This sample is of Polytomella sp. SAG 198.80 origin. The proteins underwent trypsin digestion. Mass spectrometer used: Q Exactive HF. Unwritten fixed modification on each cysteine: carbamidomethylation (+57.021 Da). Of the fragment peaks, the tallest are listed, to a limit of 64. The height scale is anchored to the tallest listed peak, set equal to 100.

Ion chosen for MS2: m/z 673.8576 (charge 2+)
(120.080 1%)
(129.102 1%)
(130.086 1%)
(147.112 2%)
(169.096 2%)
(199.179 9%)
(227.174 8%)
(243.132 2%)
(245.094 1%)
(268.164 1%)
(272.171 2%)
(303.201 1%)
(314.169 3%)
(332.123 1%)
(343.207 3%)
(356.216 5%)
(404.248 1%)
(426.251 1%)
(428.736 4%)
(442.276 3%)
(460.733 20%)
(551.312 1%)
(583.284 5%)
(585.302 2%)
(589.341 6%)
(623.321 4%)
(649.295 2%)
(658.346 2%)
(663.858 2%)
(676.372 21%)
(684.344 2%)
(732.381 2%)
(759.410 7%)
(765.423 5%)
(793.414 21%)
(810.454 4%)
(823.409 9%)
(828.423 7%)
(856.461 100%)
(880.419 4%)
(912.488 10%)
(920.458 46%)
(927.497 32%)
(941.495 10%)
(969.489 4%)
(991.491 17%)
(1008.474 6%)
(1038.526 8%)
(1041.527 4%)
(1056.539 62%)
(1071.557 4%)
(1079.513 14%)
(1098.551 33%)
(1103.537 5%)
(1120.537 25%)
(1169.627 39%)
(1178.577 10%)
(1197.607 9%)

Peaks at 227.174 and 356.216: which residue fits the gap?
The spacing of 129.042 matches glutamate (E), whose residue mass is 129.043.

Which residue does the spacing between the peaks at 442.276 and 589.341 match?
That is a gap of 147.065, so it matches phenylalanine (F) (residue mass 147.068).

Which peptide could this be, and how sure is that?
ILEAPM[Oxidation]SFVAPR, 99%

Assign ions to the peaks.
Imm-F 120.080, a2 199.179, b2 227.174, VAP internal 268.164, y2 272.171, LEA internal 314.169, PM[Oxidation]S internal 332.123, y3 343.207, b3 356.216, y8-CH4SO++ 428.736, y4 442.276, y8++ 460.733, y5 589.341, PM[Oxidation]SFVA internal 649.295, y6 676.372, y7-CH4SO 759.410, y7 823.409, y8-CH4SO 856.461, y8 920.458, y9-CH4SO 927.497, y9 991.491, y10-CH4SO 1056.539, y10 1120.537, y11-CH4SO 1169.627

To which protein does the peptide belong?
Uncharacterized protein (PPAR00522_LOCUS22762, A0A7S0VNC2, Polytomella parva), residues 53 to 64; number of other genes with the same peptide: 1.